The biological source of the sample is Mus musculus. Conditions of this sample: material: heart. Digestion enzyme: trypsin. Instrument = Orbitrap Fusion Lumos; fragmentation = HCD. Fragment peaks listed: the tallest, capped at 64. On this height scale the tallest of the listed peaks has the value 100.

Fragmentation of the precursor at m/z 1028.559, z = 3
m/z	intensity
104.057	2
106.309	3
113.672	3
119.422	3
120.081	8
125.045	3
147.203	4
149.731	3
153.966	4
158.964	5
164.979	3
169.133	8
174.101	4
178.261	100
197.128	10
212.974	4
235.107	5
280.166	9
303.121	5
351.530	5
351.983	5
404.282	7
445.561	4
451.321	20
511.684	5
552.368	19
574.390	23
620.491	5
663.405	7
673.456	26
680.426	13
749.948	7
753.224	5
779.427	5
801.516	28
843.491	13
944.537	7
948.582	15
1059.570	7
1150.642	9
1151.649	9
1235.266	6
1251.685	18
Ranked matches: {"[+304.2071]-VGLVQFSDTPVTEFSLDTYQTK[+304.2071]": "almost certain"}
Modifications: a TMTpro tag on the N-terminus and a TMTpro tag on K22
Molecular formula: C128[13C]14H221N27[15N]4O44
Calculated mass: 3082.6360 Da
Matched intensity: 55%
Bond coverage: 13 of 21
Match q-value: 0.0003
From protein: Collagen alpha-3(VI) chain (Col6a3, E9PWQ3)
Protein's organism: Mus musculus
Order not fixed by the main ion series: G2-L3, S7-D8, P10-L16
Fragment ions:
immonium F: 120.081
int(PV-CO): 169.133
int(PV): 197.128
int(FS): 235.107
b(1): 404.282
y(1): 451.321
y(2): 552.368
b(3): 574.390
y(3)-NH3: 663.405
b(4): 673.456
y(3): 680.426
b(5): 801.516
y(4): 843.491
y(5): 944.537
b(6): 948.582
y(6): 1059.570
b(8): 1150.642
b(8) 13C: 1151.649
b(9): 1251.685